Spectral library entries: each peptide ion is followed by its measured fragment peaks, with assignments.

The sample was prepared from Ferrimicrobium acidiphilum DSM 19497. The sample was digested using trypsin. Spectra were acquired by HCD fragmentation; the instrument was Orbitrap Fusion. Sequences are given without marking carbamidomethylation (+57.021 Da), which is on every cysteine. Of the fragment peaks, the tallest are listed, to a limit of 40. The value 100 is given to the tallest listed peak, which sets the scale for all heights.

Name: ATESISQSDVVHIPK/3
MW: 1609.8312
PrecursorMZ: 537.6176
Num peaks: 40
145.097 57 a2
155.082 24 b2-H2O
173.092 55 b2
173.129 21 internal-SI-CO
173.402 19
201.124 14 internal-SI
216.098 19 internal-SQ
231.098 17 internal-TE
244.166 94 y2
284.125 17 b3-H2O
357.251 23 y3
371.158 13 b4-H2O
447.756 11 y8^2+
494.310 18 y4
503.273 15 y9-NH3^2+
511.786 15 y9^2+
528.779 12
531.617 27 precursor-H2O^3+
555.303 98 y10^2+
571.358 12
593.379 23 y5
611.845 35 y11^2+
651.348 17
655.362 94 y12^2+
692.451 16 y6
701.877 11
710.878 32 y13-H2O^2+
711.377 44 y13-H2O^2+ isotope
719.884 100 y13^2+
753.357 13
770.408 18 y14^2+
807.473 24 y7
827.375 12
866.437 33
894.508 75 y8
1022.566 21 y9
1066.548 15
1082.508 15
1109.597 61 y10
1195.597 23
Probability correct: 0.99